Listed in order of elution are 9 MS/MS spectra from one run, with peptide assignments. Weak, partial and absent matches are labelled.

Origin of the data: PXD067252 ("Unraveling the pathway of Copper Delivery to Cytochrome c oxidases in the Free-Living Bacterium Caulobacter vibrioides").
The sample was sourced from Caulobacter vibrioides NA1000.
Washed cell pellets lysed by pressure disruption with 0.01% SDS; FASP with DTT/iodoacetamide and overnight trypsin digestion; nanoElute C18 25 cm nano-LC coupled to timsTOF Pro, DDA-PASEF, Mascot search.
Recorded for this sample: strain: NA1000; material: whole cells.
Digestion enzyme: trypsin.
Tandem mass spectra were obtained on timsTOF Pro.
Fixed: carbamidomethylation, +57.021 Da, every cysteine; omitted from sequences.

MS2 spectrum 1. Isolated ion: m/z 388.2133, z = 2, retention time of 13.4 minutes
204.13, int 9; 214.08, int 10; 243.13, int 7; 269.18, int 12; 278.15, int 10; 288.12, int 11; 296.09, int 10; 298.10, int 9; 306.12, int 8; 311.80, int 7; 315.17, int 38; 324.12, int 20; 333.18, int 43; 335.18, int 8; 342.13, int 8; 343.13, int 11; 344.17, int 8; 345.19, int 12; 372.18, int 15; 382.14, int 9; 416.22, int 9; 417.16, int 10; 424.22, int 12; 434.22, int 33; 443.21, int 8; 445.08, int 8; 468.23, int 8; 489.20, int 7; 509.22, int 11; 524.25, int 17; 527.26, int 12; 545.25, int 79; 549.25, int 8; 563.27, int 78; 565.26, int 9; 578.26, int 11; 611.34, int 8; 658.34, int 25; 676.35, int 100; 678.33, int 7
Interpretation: VLETEGK
ID confidence: confident
Precursor mass error: -0.4 ppm
Species: Caulobacter vibrioides
Observed mass: 774.412 Da
Order taken from the database: G6-K7
Annotated peaks:
ion	m/z
y2	204.13
internal-LE	243.13
internal-TEG	288.12
y3-H2O	315.17
y3	333.18
y4-H2O	416.22
internal-ETEG	417.16
y4	434.22
y5-H2O	545.25
y5	563.27
y6-H2O	658.34
y6	676.35

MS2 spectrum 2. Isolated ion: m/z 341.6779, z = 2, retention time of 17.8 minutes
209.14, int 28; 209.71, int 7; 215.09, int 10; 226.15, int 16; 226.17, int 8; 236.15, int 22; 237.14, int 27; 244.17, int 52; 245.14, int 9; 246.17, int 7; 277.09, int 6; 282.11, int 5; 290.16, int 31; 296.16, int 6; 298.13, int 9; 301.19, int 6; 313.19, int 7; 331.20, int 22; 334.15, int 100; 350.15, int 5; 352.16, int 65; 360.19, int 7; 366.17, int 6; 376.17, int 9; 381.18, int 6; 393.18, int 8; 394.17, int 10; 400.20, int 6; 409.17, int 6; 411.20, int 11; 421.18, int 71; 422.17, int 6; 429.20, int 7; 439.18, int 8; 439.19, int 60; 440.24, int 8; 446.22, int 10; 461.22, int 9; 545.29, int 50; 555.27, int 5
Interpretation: (-17.03)-QQAAGPK
ID confidence: likely
Observed mass: 681.341 Da
Annotated peaks:
ion	m/z
y2	244.17
y3	301.19
a5	411.20
b5-H2O	421.18
b5-NH3	422.17
b5	439.19

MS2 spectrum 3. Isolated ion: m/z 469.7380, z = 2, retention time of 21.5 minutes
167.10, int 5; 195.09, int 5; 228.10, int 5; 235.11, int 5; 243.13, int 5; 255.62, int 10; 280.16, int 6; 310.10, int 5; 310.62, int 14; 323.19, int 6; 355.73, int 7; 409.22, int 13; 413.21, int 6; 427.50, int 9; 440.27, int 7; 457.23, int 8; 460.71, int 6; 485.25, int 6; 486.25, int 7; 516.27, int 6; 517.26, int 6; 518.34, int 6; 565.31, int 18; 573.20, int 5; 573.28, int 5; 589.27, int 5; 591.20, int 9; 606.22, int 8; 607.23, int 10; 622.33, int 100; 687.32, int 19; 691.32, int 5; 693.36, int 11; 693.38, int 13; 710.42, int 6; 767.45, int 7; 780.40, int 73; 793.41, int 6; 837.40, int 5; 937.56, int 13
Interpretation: SASAGGVFSR
ID confidence: confident
Precursor mass error: -0.3 ppm
Species: Caulobacter vibrioides
Observed mass: 937.461 Da
Order taken from the database: S1-A2, G6-V7, F8-R10
Annotated peaks:
ion	m/z
b3-H2O	228.10
internal-FS	235.11
y3	409.22
y5	565.31
y6	622.33
y7	693.38
y8	780.40

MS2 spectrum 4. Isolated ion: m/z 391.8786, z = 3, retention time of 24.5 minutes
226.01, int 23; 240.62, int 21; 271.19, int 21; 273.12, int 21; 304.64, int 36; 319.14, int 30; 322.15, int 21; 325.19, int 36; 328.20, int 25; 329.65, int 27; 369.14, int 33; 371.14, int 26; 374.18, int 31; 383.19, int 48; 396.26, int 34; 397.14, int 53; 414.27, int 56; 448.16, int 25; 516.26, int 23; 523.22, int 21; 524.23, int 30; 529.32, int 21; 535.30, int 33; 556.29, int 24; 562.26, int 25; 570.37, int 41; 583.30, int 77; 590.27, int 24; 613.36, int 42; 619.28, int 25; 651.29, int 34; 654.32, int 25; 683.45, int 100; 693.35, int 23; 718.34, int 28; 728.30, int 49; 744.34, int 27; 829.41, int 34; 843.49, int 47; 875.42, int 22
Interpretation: GICCLRPGIK
ID confidence: probable
Precursor mass error: -1.6 ppm
Species: Caulobacter vibrioides
Observed mass: 1172.614 Da
Order taken from the database: G1-C3, P7-K10
Annotated peaks:
ion	m/z
y4	414.27
y5	570.37
y6	683.45
y7	843.49

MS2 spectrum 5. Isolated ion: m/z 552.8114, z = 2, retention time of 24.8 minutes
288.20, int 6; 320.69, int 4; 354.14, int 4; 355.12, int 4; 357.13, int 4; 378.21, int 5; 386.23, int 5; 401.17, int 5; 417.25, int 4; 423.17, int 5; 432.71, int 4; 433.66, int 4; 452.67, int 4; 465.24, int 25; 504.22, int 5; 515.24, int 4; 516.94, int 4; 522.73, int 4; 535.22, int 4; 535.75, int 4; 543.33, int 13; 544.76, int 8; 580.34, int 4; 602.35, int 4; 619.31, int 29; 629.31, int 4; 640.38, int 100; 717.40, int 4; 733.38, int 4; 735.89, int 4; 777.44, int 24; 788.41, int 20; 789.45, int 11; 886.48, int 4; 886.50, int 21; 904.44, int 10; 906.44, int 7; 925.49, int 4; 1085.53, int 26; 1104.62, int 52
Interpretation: DVIHPPATVR
ID confidence: probable
Precursor mass error: -0.4 ppm
Species: Caulobacter vibrioides
Observed mass: 1103.608 Da
Order taken from the database: D1-I3, P6-R10
Annotated peaks:
ion	m/z
y6++	320.69
b4	465.24
y5	543.33
y6	640.38
y7	777.44
parent	1104.62

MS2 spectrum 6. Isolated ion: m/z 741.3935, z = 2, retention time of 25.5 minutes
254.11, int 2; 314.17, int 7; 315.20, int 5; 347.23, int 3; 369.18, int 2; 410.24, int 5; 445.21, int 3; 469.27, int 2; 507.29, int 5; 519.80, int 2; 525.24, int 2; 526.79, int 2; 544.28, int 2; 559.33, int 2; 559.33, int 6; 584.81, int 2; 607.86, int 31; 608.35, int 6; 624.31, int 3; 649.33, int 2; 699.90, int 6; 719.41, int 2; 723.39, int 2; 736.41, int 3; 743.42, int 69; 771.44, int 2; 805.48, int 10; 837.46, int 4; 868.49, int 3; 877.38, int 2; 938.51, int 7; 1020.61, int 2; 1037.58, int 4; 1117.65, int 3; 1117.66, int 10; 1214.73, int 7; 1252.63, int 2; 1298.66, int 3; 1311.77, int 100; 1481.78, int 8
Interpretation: ALEMVTTGQHVPAK
ID confidence: probable
Precursor mass error: +1.1 ppm
Species: Caulobacter vibrioides
Observed mass: 1480.772 Da
Order taken from the database: A1-L2, G8-V11, P12-K14
Annotated peaks:
ion	m/z
b3	314.17
y3	315.20
b4	445.21
b5	544.28
y11++	584.81
b12-NH3++	624.31
y12++	649.33
y7	736.41
y8	837.46
y9	938.51
y10	1037.58
parent	1481.78

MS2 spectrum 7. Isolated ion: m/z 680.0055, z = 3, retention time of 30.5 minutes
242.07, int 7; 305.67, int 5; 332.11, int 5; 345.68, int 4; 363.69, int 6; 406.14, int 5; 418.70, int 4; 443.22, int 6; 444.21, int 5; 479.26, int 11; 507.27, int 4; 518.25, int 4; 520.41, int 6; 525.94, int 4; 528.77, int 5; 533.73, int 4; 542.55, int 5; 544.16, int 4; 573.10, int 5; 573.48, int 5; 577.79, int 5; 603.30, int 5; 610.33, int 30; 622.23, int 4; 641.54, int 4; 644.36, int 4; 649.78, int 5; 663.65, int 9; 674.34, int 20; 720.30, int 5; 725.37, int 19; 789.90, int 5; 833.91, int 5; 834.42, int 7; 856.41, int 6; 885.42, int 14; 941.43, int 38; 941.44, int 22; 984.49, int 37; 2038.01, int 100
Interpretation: GSDLRPAMGVLSEDGSYKR
ID confidence: probable
Precursor mass error: -0.1 ppm
Species: Caulobacter vibrioides
Observed mass: 2036.995 Da
Order taken from the database: G1-G9, S12-D14, G15-R19
Annotated peaks:
ion	m/z
b3-H2O	242.07
y5++	305.67
internal-SED	332.11
y7-H2O++	418.70
b9++	443.22
y5	610.33
b9	885.42
y8	941.43
b10	984.49
parent	2038.01

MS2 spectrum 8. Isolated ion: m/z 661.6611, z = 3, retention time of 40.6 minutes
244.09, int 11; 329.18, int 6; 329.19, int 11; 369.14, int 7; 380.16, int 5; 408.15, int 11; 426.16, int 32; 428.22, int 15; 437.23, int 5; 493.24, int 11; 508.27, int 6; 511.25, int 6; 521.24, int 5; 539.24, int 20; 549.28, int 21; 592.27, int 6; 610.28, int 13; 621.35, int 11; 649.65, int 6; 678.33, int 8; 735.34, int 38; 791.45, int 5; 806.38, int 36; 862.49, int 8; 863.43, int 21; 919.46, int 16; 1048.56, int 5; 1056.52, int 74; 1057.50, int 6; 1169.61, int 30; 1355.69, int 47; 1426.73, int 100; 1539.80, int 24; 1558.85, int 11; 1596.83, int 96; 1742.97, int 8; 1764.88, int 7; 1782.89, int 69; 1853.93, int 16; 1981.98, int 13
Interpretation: EAGEGLAWLHLAGEGYPGR
ID confidence: confident
Precursor mass error: -1.6 ppm
Species: Caulobacter vibrioides
Observed mass: 1981.961 Da
Order taken from the database: G15-Y16, P17-R19
Annotated peaks:
ion	m/z
internal-GEG	244.09
y3	329.19
b4-H2O	369.14
b5-H2O	426.16
internal-WLH	437.23
internal-AWLH	508.27
b6-H2O	539.24
y5	549.28
b7-H2O	610.28
y6	678.33
y7	735.34
y8	806.38
y16++	863.43
y9	919.46
y10	1056.52
y11	1169.61
y12	1355.69
y13	1426.73
y14	1539.80
y15	1596.83
y17-H2O	1764.88
y17	1782.89
y18	1853.93

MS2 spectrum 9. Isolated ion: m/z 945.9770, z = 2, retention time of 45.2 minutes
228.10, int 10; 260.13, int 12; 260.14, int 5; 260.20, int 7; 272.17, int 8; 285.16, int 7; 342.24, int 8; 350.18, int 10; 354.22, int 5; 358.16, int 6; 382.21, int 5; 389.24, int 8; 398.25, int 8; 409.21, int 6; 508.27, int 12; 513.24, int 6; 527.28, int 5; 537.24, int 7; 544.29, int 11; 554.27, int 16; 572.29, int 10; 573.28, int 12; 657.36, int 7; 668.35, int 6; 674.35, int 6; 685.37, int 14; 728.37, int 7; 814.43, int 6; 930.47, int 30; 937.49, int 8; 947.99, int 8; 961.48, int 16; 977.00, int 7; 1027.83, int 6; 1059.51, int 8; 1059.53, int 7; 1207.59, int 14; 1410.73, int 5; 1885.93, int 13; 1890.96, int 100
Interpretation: TWGGGLLFEPTDDIEIK
ID confidence: probable
Precursor mass error: -0.9 ppm
Species: Caulobacter vibrioides
Observed mass: 1889.939 Da
Order taken from the database: T1-L6, P10-I14, I16-K17
Annotated peaks:
ion	m/z
a2	260.14
y2	260.20
internal-GGGL	285.16
internal-DIE	358.16
y3	389.24
a6	544.29
b6-H2O	554.27
b6	572.29
b7	685.37
b8-H2O	814.43
y8	930.47
b9	961.48
y9	1059.53
parent	1890.96